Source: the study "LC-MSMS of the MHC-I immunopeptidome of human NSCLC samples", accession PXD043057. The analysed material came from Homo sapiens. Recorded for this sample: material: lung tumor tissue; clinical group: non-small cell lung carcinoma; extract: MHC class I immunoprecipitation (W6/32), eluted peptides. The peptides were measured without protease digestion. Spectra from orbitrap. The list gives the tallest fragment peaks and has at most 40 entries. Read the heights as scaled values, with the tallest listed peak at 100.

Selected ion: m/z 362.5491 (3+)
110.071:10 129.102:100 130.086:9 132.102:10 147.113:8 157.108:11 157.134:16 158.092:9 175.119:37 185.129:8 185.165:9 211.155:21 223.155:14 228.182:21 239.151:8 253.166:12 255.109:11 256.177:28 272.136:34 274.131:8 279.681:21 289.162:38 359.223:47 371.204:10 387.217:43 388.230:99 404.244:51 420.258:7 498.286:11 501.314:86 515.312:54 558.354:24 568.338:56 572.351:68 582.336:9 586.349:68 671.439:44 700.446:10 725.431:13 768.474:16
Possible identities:
1. RRHFKAASL [85%]
2. none of these [15%]
Formula: C48H80N18O11; Error: +0.1 ppm; Matched intensity: 7%; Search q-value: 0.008; Source protein: Golgin subfamily A member 3 (GOLGA3, Q08378); Protein positions: 1206-1214; Order taken from the database: H3-K5, A6-S8
Marked peaks:
| m/z | ion |
|---|---|
| 110.07 | immonium H |
| 132.10 | y1 |
| 157.11 | b2(2+) |
| 387.22 | y7(2+) |
| 725.43 | b5 |
Probable co-eluting peptide: RVMKALVNR (3+), giving y1 175.12, b2 256.18, y2 289.16, y3 388.23, y4 501.31, b4 515.31, y5 572.35, b5 586.35, y6 700.45